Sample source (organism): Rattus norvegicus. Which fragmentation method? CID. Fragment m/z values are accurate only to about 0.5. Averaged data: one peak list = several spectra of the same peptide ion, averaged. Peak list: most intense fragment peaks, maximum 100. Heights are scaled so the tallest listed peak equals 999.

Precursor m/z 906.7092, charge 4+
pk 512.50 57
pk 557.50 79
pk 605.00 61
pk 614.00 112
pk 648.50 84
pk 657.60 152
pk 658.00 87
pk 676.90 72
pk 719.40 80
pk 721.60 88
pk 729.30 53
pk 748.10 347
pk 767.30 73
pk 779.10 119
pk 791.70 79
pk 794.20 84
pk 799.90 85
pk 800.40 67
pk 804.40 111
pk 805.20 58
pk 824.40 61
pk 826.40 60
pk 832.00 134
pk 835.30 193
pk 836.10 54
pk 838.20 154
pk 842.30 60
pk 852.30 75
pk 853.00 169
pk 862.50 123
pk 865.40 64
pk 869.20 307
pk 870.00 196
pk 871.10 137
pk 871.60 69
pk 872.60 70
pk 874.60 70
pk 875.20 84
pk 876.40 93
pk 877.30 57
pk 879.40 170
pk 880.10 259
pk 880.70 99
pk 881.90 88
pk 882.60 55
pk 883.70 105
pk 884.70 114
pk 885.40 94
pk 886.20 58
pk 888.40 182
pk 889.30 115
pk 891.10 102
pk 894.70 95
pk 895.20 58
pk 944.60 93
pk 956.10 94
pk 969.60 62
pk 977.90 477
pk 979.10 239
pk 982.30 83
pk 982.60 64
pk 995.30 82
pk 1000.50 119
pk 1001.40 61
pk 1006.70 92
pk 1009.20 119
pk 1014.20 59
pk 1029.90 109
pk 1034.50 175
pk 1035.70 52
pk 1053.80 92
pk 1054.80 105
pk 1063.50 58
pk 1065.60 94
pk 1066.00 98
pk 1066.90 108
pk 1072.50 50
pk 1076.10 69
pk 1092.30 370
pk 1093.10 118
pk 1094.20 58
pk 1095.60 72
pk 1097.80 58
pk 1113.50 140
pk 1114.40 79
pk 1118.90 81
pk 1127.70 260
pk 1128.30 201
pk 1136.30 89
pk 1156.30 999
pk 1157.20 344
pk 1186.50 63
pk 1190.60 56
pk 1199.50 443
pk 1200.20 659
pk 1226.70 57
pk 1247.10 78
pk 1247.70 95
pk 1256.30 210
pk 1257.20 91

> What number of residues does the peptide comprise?
It has 35 residues.

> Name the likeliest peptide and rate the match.
EAALKESGDVLLSGADIFAELGEVVSGAKPAYC[+57.0215]EK
Match probability: 99%

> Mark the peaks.
ion	m/z
b12^2	614.00
b13^2	657.60
b15^2	721.60
b7	729.30
y14^2	748.10
y6	767.30
b16^2	779.10
y16^2	869.20
b19^2	944.60
y18^2	977.90
b10	1000.50
b10 M+1	1001.40
y19^2	1034.50
b21^2	1065.60
y20^2	1092.30
b11-H2O	1095.60
b11	1113.50
b11 M+1	1114.40
y21^2	1127.70
y22^2	1156.30
y23^2	1199.50
b12	1226.70
y24^2	1256.30

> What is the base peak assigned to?
The ion at m/z 1156.30 is y22^2, corresponding to the last 22 residues (GADIFAELGEVVSGAKPAYCEK), charge 2+.

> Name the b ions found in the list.
b7, b10, b11, b12, b13, b15, b16, b19 and b21.